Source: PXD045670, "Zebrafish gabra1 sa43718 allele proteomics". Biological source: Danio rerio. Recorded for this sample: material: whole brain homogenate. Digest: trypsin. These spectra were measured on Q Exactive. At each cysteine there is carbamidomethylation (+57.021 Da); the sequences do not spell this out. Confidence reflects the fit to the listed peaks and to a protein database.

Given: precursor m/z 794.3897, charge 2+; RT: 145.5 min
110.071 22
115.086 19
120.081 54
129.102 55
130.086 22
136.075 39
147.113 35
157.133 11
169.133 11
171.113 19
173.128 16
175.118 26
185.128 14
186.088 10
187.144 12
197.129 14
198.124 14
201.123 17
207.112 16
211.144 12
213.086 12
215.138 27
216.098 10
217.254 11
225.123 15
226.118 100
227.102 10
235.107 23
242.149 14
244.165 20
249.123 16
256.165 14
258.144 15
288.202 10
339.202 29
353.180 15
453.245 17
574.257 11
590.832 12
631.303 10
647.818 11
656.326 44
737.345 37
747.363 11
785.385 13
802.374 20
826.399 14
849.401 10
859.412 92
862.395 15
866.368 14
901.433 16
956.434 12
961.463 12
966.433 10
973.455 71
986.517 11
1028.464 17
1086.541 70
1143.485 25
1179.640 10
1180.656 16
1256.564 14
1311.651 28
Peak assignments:
120.081 → immonium F
175.118 → y1
249.123 → a2
288.202 → y2
339.202 → internal PQI
453.245 → internal PQIN
647.818 → y11-NH3(2+)
656.326 → y11(2+)
785.385 → prec-H2O(2+)
826.399 → b7
859.412 → y7
956.434 → y8-NH3
973.455 → y8
1086.541 → y9
1311.651 → y11
Matches:
  FEPQINPEESELR (0.99)
Formula: C69H106N18O25
Error: +4.5 ppm
Cleavages seen: 7 of 12
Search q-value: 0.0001
Taxon: Danio rerio
Measured neutral mass: 1586.765 Da
Stretches of unproven order: F1-E2, P3-Q4, E8-E11